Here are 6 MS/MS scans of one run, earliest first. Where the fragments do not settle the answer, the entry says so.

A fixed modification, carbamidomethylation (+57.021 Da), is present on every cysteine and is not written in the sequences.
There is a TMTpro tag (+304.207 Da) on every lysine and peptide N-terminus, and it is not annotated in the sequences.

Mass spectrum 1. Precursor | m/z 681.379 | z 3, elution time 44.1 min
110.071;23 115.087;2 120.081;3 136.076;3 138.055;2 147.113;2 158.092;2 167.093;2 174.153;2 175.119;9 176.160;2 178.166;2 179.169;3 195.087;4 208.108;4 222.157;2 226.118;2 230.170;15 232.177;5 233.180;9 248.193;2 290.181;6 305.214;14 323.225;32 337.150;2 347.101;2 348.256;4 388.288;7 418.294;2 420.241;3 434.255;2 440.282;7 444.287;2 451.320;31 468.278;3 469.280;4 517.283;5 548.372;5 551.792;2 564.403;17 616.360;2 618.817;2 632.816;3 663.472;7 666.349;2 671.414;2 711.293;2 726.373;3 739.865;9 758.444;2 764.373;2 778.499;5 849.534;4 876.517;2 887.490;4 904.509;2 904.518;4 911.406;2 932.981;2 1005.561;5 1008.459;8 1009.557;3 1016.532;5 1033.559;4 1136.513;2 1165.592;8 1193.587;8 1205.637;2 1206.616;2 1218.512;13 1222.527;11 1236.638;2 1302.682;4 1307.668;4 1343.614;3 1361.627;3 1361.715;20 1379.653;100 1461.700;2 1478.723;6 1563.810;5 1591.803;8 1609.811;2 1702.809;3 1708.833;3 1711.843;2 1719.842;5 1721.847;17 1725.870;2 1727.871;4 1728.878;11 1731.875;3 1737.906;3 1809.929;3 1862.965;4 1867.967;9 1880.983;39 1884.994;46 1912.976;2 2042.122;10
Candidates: {"RLNSEECADVLK": 0.99}
Explained peaks:
305.214	intact tag
347.101	internal-CAD
451.320	y1
517.283	b6^2
564.403	y2
632.816	b8^2
663.472	y3
671.414	b3-17
739.865	b10^2
758.444	b4-17
778.499	y4
849.534	y5
876.517	a5
887.490	b5-17
904.518	b5
1005.561	a6
1009.557	y6
1016.532	b6-17
1033.559	b6
1165.592	a7
1193.587	b7
1379.653	b9
1461.700	b10-17
1478.723	b10
1563.810	y11-18
1591.803	b11
2042.122	prec

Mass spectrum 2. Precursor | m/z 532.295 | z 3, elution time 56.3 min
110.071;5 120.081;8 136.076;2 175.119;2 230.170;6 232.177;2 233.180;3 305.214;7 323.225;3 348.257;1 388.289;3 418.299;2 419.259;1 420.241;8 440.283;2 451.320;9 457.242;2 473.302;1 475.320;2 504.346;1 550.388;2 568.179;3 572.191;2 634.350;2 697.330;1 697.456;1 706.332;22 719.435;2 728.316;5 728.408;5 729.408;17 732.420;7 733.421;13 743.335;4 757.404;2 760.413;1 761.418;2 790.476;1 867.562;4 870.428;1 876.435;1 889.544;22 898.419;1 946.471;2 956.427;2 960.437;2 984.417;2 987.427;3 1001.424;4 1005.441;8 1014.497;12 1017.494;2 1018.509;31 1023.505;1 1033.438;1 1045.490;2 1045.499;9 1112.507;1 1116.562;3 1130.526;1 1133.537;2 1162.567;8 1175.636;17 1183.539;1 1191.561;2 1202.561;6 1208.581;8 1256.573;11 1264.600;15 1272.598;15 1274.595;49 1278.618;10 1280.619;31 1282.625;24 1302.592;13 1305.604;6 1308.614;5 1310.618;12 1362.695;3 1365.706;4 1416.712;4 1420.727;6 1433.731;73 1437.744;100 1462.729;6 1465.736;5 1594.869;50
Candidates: {"DGGGDVAFVK and a sodium ion in place of a proton (+21.982 Da), position not fixed by the fragments": 0.40}
Explained peaks:
120.081	immonium F
305.214	intact tag
420.241	b1
451.320	y1
550.388	y2
697.456	y3
728.316	b5
867.562	y5
870.428	a7
898.419	b7
1017.494	a8
1045.490	b8
1175.636	y9
1594.869	prec

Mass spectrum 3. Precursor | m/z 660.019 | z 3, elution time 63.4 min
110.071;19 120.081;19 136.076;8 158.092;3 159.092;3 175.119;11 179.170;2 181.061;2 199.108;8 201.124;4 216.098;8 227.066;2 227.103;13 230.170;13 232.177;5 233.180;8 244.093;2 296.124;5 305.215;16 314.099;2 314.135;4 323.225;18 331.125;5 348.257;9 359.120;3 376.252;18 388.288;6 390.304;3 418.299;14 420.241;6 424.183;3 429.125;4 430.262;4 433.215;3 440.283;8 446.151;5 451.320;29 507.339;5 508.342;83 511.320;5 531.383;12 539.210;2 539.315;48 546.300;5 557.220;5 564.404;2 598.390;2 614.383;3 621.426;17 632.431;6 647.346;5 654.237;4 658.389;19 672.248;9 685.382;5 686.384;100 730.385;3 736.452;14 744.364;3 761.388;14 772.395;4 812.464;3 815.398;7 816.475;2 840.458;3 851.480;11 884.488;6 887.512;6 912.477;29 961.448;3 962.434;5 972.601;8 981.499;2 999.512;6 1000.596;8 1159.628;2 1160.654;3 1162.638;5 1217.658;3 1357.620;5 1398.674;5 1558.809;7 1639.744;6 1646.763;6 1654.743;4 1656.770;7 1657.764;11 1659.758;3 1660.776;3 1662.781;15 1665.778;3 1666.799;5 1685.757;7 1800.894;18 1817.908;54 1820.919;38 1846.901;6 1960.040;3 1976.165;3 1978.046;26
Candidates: {"AYFPESQN(+0.98)DIGK": 0.99}
Explained peaks:
120.081	immonium F
136.076	immonium Y
199.108	internal-PE-28
216.098	internal-SQ
227.103	internal-PE
244.093	internal-QN(+0.98)
296.124	internal-PES-18
305.215	intact tag
314.135	internal-PES
331.125	internal-SQN(+0.98)
348.257	a1
359.120	internal-QN(+0.98)D
376.252	b1
446.151	internal-SQN(+0.98)D
451.320	y1
508.342	y2
511.320	a2
539.315	b2
557.220	internal-PESQN(+0.98)
621.426	y3
658.389	a3
672.248	internal-PESQN(+0.98)D
686.384	b3
736.452	y4
851.480	y5
884.488	a5
912.477	b5
981.499	b6-18
999.512	b6
1357.620	b9
1978.046	prec

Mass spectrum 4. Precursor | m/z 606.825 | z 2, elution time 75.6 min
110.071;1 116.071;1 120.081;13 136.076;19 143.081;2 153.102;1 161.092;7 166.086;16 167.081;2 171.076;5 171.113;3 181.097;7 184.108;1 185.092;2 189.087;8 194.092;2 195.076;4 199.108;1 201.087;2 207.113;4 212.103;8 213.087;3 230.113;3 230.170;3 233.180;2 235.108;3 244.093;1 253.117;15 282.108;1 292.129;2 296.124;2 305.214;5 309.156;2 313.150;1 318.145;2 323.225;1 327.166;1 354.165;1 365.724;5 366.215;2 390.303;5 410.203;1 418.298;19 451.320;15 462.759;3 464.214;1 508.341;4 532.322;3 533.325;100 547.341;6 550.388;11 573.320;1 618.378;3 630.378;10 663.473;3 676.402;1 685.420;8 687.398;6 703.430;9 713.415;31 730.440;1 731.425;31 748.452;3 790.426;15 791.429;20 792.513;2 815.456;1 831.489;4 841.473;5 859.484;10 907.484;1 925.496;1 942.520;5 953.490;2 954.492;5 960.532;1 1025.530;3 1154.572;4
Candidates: {"LDPTQTSF": 0.99}
Explained peaks:
120.081	immonium F
161.092	internal-TS-28
166.086	y1
171.076	internal-TS-18
171.113	internal-PT-28
181.097	internal-PT-18
185.092	internal-DP-28
189.087	internal-TS
199.108	internal-PT
212.103	internal-TQ-18
213.087	internal-DP
230.113	internal-TQ
235.108	y2-18
253.117	y2
305.214	intact tag
309.156	internal-PTQ-18
327.166	internal-PTQ
354.165	y3
390.303	a1
418.298	b1
464.214	y4-18
533.325	b2
630.378	b3
703.430	a4
713.415	b4-18
731.425	b4
831.489	a5
841.473	b5-18
859.484	b5
942.520	b6-18
960.532	b6

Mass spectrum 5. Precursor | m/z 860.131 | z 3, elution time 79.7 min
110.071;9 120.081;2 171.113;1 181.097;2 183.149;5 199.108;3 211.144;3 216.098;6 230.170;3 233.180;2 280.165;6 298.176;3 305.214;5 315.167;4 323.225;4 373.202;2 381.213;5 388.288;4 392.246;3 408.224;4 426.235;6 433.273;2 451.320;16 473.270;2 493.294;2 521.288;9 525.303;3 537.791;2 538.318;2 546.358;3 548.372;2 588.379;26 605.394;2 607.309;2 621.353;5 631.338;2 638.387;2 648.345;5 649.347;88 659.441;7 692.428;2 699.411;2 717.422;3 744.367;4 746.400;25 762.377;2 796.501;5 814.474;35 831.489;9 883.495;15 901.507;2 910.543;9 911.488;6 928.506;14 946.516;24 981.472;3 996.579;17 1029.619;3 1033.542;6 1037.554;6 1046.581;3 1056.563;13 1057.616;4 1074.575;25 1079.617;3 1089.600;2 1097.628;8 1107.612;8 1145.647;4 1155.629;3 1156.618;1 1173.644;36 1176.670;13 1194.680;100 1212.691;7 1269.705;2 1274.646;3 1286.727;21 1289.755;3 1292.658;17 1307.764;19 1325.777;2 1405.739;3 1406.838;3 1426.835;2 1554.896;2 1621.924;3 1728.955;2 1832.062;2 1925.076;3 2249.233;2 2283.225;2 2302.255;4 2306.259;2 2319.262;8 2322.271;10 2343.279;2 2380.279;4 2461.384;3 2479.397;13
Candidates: {"SEQPLSQVLPTLS(+79.97)PEHK": 0.98}
Explained peaks:
110.071	immonium H
171.113	internal-PT-28
181.097	internal-PT-18
183.149	internal-PL-28
199.108	internal-PT
211.144	internal-PL
216.098	internal-SQ
280.165	internal-PLS-18
298.176	internal-PLS
305.214	intact tag
315.167	internal-SQV
392.246	b1
426.235	internal-QPLS
451.320	y1
493.294	a2
521.288	b2
525.303	internal-PLSQV
588.379	y2
621.353	a3
631.338	b3-18
638.387	internal-PLSQVL
649.347	b3
699.411	y3-18
717.422	y3
746.400	b4
814.474	y4
883.495	y5-98
928.506	b6-18
946.516	b6
981.472	y5
996.579	y6-98
1046.581	a7
1056.563	b7-18
1074.575	b7
1097.628	y7-98
1145.647	a8
1155.629	b8-18
1156.618	b8-17
1173.644	b8
1194.680	y8-98
1269.705	b9-17
1274.646	y8-18
1286.727	b9
1292.658	y8
1307.764	y9-98
1405.739	y9
1406.838	y10-98
1621.924	y12-98
1832.062	y14-98

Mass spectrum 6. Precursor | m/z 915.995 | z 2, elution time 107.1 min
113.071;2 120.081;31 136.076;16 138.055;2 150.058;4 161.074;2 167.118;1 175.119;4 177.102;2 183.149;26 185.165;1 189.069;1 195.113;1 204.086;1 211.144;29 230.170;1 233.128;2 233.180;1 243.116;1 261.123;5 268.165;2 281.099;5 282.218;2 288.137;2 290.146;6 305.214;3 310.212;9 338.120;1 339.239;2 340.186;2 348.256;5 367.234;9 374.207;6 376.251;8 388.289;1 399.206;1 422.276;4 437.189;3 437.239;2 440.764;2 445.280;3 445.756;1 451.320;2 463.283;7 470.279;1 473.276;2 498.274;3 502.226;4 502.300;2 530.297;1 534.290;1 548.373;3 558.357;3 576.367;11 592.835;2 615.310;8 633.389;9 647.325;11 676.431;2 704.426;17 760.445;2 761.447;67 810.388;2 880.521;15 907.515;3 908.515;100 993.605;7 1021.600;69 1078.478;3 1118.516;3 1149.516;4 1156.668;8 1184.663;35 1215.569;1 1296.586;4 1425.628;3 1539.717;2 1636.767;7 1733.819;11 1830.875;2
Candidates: {"ASIGAGFIYPLVGMM": 0.99}
Explained peaks:
120.081	immonium F
136.076	immonium Y
150.058	y1
161.074	internal-GM-28
183.149	internal-PL-28
189.069	internal-GM
211.144	internal-PL
233.128	internal-YP-28
261.123	internal-YP
281.099	y2
288.137	internal-VGM
305.214	intact tag
310.212	internal-PLV
338.120	y3
348.256	a1
367.234	internal-PLVG
374.207	internal-IYP
376.251	b1
437.189	y4
463.283	b2
473.276	internal-YPLV
498.274	internal-PLVGM
548.373	a3
558.357	b3-18
576.367	b3
633.389	b4
647.325	y6
676.431	a5
704.426	b5
761.447	b6
810.388	y7
880.521	a7
908.515	b7
993.605	a8
1021.600	b8
1156.668	a9
1184.663	b9

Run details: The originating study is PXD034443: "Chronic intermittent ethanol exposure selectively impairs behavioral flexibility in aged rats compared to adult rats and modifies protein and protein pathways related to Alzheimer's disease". The biological material was derived from Rattus norvegicus. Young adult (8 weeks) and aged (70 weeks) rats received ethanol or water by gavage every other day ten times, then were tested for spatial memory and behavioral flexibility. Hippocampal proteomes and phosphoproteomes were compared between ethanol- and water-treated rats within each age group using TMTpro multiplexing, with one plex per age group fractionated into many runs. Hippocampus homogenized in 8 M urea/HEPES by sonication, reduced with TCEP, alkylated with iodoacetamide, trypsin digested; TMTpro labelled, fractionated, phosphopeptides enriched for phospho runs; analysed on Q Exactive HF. The sample: material: hippocampus; time: aged (70 weeks old at start); tmt mix: ethanol gavage and water gavage rats; fraction: 22. Proteins were proteolysed with trypsin. MS instrument: Q Exactive HF.